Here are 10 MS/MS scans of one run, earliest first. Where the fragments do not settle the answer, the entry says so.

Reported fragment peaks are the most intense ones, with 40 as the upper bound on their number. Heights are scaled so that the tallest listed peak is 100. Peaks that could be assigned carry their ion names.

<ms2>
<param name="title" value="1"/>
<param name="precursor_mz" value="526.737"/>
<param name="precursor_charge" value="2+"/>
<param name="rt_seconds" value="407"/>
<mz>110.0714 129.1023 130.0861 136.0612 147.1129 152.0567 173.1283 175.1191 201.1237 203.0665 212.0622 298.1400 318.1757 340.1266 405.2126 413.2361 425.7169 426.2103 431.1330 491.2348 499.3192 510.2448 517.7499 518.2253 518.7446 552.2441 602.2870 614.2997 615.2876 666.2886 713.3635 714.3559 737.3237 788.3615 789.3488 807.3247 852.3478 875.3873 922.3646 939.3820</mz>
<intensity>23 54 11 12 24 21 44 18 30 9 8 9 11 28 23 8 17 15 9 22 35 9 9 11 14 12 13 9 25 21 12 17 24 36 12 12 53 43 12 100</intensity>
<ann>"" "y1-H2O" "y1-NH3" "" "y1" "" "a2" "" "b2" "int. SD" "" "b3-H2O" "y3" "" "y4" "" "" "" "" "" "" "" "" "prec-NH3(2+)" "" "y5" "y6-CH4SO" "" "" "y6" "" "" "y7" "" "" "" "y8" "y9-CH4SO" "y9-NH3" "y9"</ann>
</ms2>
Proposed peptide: ISDANM(ox)SGNK
Certainty: 99%
Formula: C40H69N13O18S

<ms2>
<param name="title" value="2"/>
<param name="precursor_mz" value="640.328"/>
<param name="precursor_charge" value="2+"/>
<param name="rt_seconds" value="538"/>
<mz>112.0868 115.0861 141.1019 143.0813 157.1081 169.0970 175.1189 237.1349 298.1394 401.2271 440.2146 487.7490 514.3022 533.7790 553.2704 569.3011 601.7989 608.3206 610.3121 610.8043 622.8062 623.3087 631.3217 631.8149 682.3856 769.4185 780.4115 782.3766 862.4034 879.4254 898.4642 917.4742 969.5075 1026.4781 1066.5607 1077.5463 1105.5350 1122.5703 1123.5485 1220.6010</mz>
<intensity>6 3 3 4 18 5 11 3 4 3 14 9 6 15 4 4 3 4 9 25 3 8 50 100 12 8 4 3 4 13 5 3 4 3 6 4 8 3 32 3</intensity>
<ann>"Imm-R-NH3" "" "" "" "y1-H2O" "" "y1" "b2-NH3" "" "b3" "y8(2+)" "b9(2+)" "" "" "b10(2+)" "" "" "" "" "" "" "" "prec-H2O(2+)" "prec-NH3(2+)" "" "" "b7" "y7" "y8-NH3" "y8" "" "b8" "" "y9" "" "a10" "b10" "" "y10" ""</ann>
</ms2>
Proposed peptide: RPFPPGQHGMR
Certainty: 99%
Formula: C56H86N20O13S

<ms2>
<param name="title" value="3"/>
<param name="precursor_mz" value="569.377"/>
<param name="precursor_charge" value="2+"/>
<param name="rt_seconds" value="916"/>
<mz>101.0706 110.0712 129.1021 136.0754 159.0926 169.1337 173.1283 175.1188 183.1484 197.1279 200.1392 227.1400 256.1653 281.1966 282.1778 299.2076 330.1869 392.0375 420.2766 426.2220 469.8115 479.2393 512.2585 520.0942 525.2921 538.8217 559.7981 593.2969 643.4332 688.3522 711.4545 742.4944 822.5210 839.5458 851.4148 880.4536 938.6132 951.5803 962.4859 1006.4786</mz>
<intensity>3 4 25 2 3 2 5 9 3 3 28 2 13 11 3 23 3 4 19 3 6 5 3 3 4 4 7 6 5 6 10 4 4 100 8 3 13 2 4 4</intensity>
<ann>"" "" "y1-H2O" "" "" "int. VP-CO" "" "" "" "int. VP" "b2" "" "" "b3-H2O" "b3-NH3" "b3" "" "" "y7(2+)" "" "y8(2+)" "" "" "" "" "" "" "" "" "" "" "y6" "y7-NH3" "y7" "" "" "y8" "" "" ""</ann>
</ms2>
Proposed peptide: AKVPVINLRK
Certainty: 90%
Formula: C52H96N16O12

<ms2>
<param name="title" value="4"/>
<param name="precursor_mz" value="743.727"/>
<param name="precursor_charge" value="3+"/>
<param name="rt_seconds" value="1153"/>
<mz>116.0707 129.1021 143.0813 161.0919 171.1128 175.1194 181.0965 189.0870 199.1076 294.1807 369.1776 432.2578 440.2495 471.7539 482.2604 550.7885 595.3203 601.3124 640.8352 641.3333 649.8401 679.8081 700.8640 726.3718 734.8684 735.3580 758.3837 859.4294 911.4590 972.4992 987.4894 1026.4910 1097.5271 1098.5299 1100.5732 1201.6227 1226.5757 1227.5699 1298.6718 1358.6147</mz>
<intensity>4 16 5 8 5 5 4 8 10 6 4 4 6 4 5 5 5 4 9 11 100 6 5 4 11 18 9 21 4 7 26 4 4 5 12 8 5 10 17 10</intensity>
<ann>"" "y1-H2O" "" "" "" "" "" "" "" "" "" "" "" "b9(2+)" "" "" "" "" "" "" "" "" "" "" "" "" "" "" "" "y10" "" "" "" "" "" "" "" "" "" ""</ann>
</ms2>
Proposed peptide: TTKRPSGVDIMASGPNAGTQLK
Certainty: 60%
Likely also present: STPTLQTYYREK/2 at m/z 743.88, with 189.0870 is b2, 432.2578 is y3, 595.3203 is y4, 758.3837 is y5, 859.4294 is y6, 987.4894 is y7, 1100.5732 is y8, 1201.6227 is y9, 1298.6718 is y10

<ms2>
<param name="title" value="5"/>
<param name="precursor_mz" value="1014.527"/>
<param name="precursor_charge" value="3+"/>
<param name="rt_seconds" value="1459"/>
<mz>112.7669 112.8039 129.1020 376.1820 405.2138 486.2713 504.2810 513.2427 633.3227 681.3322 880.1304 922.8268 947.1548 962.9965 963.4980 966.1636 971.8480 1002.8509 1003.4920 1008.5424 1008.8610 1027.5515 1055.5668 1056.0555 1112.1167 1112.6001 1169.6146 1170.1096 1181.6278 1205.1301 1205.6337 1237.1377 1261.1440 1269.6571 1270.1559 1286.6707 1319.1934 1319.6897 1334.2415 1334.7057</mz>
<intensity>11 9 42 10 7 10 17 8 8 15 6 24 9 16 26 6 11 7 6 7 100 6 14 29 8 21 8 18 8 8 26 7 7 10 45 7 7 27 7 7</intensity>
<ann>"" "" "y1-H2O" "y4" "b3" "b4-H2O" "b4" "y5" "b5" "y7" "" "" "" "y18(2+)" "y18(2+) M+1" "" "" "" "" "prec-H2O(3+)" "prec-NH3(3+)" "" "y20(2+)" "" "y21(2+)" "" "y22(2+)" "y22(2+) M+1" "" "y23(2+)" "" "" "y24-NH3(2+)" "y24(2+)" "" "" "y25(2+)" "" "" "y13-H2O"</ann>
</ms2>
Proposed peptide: EFKVEADIGKPQIAYRETITAPAHGDGK
Certainty: 90%
Formula: C135H213N37O43

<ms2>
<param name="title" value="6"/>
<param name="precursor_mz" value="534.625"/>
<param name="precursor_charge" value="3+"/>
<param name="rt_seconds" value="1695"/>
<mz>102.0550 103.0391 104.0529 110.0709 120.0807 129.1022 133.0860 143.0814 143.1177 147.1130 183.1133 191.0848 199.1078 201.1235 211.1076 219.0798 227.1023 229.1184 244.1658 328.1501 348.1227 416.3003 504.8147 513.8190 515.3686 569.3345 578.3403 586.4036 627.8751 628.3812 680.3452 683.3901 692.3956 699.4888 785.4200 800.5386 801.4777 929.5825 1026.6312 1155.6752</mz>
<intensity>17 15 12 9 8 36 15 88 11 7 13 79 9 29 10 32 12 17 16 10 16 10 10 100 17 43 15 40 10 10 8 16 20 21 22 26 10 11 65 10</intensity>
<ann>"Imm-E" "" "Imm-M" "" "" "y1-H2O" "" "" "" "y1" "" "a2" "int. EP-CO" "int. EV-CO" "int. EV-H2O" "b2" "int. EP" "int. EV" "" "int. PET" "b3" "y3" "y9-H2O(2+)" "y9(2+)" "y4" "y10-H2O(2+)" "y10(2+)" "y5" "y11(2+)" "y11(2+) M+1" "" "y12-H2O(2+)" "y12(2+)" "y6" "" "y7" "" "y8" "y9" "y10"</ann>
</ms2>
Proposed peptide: SMEVEPETLAVLRK
Certainty: 99%
Formula: C69H120N18O23S

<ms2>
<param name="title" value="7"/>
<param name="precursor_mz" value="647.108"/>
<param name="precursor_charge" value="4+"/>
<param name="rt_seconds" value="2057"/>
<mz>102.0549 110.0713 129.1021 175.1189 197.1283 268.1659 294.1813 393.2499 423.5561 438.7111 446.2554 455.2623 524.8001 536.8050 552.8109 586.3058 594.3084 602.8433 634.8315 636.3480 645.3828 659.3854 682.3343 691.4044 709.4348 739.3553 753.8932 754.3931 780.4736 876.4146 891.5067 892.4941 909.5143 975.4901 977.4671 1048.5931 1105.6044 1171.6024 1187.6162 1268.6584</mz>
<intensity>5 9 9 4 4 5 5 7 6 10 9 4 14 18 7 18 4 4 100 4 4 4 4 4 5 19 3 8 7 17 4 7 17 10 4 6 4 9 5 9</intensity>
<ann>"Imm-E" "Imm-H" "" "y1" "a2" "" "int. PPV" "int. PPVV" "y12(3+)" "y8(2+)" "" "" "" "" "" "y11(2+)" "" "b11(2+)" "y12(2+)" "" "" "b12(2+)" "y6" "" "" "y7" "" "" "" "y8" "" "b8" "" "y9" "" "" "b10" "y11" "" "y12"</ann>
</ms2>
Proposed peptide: (pyro)-QLRPLTAEVNVLPPVVHGSAMFAR
Certainty: 90%
Formula: C117H189N33O31S

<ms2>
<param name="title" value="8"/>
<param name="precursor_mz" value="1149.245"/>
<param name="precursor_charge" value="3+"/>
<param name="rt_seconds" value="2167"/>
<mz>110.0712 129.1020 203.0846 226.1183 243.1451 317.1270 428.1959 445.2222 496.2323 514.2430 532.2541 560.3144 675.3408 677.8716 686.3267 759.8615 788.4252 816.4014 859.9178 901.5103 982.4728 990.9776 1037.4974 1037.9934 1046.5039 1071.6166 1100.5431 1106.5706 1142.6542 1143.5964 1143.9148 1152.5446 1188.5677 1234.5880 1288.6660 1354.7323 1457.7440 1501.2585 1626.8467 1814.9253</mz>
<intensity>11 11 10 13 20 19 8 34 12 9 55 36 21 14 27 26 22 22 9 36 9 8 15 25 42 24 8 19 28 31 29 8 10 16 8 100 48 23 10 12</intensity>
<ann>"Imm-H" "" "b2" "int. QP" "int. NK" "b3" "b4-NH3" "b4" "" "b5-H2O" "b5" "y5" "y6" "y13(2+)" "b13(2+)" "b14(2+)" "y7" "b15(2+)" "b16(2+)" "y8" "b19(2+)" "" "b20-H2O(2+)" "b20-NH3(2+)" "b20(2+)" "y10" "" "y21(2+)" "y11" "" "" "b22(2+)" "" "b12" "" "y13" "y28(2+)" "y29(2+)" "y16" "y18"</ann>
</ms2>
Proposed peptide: MANKSPNGASYIHFISTGSQPDAGILLDTVNAR
Certainty: 99%
Formula: C149H237N43O49S

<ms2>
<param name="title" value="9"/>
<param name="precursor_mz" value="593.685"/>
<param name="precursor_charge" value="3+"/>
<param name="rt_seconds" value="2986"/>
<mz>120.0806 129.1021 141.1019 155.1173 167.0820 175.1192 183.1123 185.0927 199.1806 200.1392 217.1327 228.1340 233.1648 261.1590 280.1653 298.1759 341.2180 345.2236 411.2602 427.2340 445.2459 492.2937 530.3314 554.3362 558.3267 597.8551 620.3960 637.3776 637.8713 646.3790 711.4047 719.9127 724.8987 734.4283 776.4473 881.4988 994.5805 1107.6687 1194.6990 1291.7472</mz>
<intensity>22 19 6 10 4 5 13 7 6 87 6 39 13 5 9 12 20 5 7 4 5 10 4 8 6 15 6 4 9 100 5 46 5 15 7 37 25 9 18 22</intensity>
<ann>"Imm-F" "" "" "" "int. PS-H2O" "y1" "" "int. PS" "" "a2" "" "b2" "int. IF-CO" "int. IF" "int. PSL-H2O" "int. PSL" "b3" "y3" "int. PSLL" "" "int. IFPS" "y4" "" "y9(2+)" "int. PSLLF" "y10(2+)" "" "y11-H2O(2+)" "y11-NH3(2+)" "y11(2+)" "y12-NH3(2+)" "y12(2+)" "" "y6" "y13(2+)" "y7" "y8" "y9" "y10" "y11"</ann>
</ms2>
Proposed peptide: NLIFPSLLFNKFGLR
Certainty: 99%
Formula: C87H135N21O19

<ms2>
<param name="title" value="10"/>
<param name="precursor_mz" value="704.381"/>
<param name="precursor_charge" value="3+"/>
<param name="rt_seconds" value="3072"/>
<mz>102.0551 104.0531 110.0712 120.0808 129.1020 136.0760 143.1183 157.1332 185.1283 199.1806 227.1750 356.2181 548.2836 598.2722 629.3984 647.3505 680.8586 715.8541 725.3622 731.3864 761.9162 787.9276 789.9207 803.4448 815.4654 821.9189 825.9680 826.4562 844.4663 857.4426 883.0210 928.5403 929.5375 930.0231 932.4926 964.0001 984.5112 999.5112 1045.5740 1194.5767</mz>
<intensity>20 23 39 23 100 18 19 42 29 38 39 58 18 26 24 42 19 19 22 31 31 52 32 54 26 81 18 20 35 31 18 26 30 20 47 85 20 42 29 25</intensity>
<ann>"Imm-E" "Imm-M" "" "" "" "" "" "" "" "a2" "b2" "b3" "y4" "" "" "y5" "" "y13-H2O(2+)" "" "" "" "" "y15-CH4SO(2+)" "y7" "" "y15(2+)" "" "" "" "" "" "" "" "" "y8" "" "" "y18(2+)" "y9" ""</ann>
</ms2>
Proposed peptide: LLEIPPAM(ox)NALEGVVMELR
Certainty: 99%
Formula: C93H159N23O28S2

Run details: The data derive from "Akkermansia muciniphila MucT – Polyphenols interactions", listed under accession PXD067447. Biological source: Akkermansia muciniphila ATCC BAA-835. Conditions of this sample: strain: MucT (ATCC BAA-835); material: cells; medium: basal medium; treatment: vehicle control; time: 21 h. The digestion used trypsin. Spectra from Orbitrap Exploris 480, fragmentation method HCD.